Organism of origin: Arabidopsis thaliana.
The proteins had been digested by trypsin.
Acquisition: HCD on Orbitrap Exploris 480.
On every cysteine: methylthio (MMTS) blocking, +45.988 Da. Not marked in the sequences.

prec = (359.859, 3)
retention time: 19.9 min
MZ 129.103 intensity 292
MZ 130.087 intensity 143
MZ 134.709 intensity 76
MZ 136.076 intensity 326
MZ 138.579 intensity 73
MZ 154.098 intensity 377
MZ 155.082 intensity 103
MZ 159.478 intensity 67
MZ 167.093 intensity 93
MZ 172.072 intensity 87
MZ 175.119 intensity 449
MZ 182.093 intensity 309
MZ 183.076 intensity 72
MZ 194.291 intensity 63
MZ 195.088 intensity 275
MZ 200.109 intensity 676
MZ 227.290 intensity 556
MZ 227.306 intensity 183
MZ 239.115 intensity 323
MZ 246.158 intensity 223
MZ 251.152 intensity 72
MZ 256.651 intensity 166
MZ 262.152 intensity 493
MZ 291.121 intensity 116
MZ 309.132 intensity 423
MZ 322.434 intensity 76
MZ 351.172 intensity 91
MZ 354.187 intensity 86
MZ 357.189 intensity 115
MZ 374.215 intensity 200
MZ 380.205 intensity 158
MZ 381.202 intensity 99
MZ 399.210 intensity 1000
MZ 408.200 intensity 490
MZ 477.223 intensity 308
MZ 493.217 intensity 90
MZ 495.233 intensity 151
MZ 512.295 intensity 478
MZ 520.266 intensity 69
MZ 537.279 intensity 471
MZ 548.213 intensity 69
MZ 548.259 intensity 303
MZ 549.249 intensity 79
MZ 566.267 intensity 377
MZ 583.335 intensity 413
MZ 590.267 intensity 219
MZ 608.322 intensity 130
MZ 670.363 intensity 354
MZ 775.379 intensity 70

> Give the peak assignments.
{"a2": 167.093, "int. GN": 172.072, "y1": 175.119, "b2": 195.088, "y3 2+": 200.109, "b5-H2O 2+": 239.115, "int. LH": 251.152, "y4 2+": 256.651, "y2": 262.152, "b3-H2O": 291.121, "b3": 309.132, "a4": 380.205, "y3-H2O": 381.202, "y3": 399.210, "b4": 408.200, "b5-H2O": 477.223, "b5": 495.233, "y4": 512.295, "b6-H2O": 548.259, "b6": 566.267, "y5": 583.335, "y6": 670.363}

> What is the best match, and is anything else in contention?
1. HGNVSALHSR | strong

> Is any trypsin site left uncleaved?
No, none.

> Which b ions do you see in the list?
b2, b3, b4, b5 and b6.

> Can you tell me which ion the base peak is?
The peak at m/z 399.210 is assigned to y3, which represents the last 3 residues (HSR), charge 1+.

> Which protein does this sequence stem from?
Acetyl-CoA carboxylase 1 (ACC1, Q38970), residues 281 to 290; number of other genes with the same peptide: 3.